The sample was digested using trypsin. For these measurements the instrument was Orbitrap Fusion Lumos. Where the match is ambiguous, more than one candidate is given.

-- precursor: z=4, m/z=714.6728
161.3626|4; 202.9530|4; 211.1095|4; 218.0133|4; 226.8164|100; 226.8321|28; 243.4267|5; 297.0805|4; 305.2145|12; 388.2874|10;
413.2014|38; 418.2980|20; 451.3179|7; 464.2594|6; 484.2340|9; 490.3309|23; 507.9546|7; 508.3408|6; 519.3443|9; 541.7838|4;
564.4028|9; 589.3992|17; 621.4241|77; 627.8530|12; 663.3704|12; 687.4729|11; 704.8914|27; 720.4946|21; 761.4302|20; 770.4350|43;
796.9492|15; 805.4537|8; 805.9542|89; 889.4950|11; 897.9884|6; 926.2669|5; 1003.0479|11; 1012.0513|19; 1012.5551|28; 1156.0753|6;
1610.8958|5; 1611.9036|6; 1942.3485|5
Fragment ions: y(2) at 564.4028, y(3) at 621.4241, y(4) at 720.4946, b(5) 2+ at 627.8530, b(6) 2+ at 663.3704, b(8) 2+ at 770.4350, b(9) at 1610.8958, b(9) 2+ at 805.9542, b(11) 2+ at 897.9884, b(13) 2+ at 1012.0513, b(7)-H2O 2+ at 704.8914, b(8)-H2O 2+ at 761.4302, b(9)-H2O 2+ at 796.9492, b(13)-H2O 2+ at 1003.0479, internal PSLD at 413.2014, internal GK[+304.2071] at 490.3309, internal VGK[+304.2071] at 589.3992, tag ion at 305.2145, b(13) 2+ 13C at 1012.5551, b(9) 13C at 1611.9036
Proposed sequence: [+304.2071]-W[+15.9949]K[+304.2071]EGEATLAPSLDLVGK[+304.2071]I (70%)
Neutral mass: 2854.662 Da